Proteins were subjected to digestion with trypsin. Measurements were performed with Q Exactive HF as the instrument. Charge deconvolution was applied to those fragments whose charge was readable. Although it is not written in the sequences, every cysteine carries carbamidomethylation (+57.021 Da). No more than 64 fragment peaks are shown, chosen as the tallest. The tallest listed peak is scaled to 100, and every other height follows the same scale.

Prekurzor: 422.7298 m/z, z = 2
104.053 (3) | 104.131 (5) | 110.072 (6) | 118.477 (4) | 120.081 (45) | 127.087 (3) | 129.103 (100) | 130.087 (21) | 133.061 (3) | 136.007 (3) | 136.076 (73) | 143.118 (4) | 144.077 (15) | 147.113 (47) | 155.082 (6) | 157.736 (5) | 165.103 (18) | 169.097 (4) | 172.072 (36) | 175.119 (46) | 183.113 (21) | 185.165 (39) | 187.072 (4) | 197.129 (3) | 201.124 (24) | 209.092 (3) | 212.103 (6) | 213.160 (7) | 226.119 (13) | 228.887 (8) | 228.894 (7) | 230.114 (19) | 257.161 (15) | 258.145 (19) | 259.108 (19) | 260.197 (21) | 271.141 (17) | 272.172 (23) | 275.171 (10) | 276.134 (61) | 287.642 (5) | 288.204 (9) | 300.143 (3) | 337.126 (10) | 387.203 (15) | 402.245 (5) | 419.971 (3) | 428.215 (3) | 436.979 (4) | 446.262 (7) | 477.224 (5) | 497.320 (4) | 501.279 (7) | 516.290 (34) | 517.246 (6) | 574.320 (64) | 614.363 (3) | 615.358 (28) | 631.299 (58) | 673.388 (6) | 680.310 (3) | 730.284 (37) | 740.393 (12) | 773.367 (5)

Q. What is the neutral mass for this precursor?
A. That works out to 843.445 Da: (m/z − 1.00728) × 2.

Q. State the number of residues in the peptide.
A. A total of 9 residues.

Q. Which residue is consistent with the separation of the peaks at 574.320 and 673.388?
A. The residue matching the gap of 99.068 is valine (V), residue mass 99.068.

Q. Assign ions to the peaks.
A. 147.113 y1 +K | 260.197 y2 +L | 446.262 y4 +GE | 574.320 y6 +GA | 673.388 y7 +V | 172.072 b2 +NG | 271.141 b3 +V | 129.103 y1-H2O | 130.087 y1-NH3 | 144.077 a2

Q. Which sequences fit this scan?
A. {"NGVGAGELK": "high, 95%"}

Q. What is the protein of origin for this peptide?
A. Nuclear valosin-containing protein-like (Nvl, Q9DBY8), residues 813 to 821.

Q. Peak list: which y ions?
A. y1, y2, y4, y6 and y7.